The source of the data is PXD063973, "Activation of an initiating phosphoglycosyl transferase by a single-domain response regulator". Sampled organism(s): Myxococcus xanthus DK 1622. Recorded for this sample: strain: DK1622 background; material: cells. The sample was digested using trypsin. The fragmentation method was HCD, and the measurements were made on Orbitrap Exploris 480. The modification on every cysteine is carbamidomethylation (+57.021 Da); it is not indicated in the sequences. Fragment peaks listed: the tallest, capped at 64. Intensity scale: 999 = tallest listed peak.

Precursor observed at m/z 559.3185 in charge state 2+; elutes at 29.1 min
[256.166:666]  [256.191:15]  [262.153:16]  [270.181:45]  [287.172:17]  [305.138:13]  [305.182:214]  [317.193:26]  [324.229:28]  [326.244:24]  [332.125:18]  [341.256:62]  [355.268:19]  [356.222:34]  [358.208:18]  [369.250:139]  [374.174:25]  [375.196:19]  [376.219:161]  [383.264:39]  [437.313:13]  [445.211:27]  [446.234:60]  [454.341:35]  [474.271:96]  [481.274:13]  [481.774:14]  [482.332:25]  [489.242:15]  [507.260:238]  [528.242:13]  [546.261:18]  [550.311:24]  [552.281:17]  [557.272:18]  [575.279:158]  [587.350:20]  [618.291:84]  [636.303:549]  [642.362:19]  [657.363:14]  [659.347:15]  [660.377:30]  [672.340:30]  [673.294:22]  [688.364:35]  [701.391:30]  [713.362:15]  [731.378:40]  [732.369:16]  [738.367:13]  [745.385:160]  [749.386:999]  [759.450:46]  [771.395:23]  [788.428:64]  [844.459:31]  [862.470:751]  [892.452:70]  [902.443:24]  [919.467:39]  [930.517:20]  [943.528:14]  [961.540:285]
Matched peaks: b3 at 256.17; y3-H2O at 287.17; y3 at 305.18; internal VLL at 326.24; internal EMA at 332.13; a4 at 341.26; y4-H2O at 358.21; b4 at 369.25; internal LEM at 374.17; y7^2+ at 375.20; y4 at 376.22; internal LEMA at 445.21; a5 at 454.34; y9^2+ at 481.27; y9^2+ isotope at 481.77; b5 at 482.33; y5 at 507.26; p-H2O^2+ at 550.31; y6-H2O at 618.29; y6 at 636.30; y7-H2O at 731.38; y7 at 749.39; y8-H2O at 844.46; y8 at 862.47; y9-H2O at 943.53; y9 at 961.54
Likeliest peptide: GVVLLEMATGK (0.99)
Chemical formula: C49H88N12O15S; Monoisotopic mass: 1116.6213 Da; Intensity explained: 77%; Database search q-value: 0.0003; Peptide ends: one end was not made by the enzyme; Order not fixed by the main ion series: G1-V2, T9-K11